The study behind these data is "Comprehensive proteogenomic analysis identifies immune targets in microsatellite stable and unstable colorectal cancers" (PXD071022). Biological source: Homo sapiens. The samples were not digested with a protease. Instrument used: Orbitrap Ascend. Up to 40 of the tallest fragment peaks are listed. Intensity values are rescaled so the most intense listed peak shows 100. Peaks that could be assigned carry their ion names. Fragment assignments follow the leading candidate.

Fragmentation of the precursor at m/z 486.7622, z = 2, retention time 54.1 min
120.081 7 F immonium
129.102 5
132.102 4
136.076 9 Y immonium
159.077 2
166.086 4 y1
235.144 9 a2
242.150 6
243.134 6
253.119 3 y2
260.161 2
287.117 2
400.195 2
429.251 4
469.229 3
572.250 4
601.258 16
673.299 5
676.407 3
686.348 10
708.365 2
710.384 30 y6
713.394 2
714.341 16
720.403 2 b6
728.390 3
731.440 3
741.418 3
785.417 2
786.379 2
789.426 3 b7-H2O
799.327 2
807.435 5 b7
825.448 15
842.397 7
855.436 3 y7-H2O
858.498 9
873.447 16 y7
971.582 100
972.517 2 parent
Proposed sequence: VYTRVTSF (very high)
Mods: none
Formula: C45H69N11O13
Mass error: +2.3 ppm
Matched intensity: 28%
Bond coverage: 4 of 7
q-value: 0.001
Protein match: Transmembrane protease serine 3 (TMPRSS3, P57727)
Organism: Homo sapiens
Neutral mass: 971.510 Da